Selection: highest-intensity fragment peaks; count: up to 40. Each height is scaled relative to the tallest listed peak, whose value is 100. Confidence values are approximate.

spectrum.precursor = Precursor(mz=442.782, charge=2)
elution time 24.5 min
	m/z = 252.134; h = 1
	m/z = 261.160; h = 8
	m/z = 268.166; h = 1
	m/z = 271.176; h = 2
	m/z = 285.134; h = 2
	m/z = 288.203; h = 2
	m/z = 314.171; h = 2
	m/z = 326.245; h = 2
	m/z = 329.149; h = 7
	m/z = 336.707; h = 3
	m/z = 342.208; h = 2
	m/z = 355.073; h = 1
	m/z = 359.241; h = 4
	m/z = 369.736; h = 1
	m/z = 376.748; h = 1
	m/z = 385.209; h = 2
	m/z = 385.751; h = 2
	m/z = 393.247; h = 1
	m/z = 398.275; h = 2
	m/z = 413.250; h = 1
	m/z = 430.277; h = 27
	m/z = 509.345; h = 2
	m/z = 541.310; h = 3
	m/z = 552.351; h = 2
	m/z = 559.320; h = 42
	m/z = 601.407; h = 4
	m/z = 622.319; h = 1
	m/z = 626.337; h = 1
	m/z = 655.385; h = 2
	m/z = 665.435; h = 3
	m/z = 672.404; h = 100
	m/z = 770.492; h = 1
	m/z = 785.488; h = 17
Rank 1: VLLEAALR
Match confidence: 99%
Other contenders: none in contention
Explained intensity: 83% | Backbone bonds with an ion: 6 of 7 | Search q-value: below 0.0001 | Precursor neutral mass: 883.549 Da | Order not shown by the fragments: L7-R8
Explained peaks:
mz,ion
288.203,y(2)
359.241,y(3)
430.277,y(4)
559.320,y(5)
672.404,y(6)
336.707,y(6)^2
785.488,y(7)
393.247,y(7)^2
326.245,b(3)
271.176,y(2)-NH3
413.250,y(4)-NH3
541.310,y(5)-H2O
314.171,int LEA
385.209,int LEAA

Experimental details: The protein sample was treated with trypsin for digestion. Fragmentation: HCD; instrument: Orbitrap Exploris 480.